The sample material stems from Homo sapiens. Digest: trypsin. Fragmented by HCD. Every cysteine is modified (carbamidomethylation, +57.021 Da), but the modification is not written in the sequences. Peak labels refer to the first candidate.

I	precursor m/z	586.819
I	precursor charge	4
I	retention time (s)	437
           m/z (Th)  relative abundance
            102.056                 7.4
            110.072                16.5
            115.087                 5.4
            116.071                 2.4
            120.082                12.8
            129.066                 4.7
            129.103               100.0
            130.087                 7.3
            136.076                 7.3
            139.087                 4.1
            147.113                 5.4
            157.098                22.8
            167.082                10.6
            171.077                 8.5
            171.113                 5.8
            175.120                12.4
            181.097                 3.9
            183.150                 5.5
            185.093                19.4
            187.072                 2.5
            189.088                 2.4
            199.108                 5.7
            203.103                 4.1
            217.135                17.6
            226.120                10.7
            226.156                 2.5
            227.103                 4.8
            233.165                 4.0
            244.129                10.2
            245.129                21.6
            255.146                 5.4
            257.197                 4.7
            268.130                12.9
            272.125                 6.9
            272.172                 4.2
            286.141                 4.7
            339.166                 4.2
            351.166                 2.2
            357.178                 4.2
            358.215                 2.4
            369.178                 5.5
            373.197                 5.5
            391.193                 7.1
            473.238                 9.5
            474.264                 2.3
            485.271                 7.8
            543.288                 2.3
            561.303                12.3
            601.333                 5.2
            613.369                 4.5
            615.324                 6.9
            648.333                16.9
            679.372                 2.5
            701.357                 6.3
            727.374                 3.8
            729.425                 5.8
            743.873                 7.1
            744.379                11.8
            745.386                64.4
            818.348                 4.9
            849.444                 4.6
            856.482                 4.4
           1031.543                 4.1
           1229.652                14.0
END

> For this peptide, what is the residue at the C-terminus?
Arginine, R.

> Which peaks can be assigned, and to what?
Imm-F 120.082; a2 157.098; b2-H2O 167.082; int(ST-H2O) 171.077; int(TP-CO) 171.113; y1 175.120; int(TP-H2O) 181.097; b2 185.093; int(ST) 189.088; int(TP) 199.108; int(TT) 203.103; int(PF-CO) 217.135; int(KP) 226.156; int(DK) 244.129; int(PF) 245.129; y2-NH3 255.146; int(KK) 257.197; b3-H2O 268.130; int(PSS) 272.125; y2 272.172; b3 286.141; int(PTSA) 357.178; int(PFI) 358.215; b4-H2O 369.178; y7 2+ 373.197; int(PFID) 473.238; y4 474.264; int(PTSAK) 485.271; y5-H2O 543.288; y5 561.303; int(PFIDK) 601.333; y12 2+ 615.324; y6 648.333; y13 2+ 679.372; y7-H2O 727.374; b7 744.379; y7 745.386; y10 1031.543; y12 1229.652

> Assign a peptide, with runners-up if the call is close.
PSTTPFIDKKPTSAKPSSTTPR
Confidence in the match: near certain

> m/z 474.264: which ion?
What appears at m/z 474.264 is y4, namely the last 4 residues (TTPR), charge 1+.

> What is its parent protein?
Microtubule-associated protein 4 (MAP4, P27816), residues 898 to 919.

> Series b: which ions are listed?
b2, b3 and b7.

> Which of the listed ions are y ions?
y1, y2, y4, y5, y6, y7, y10, y12 and y13.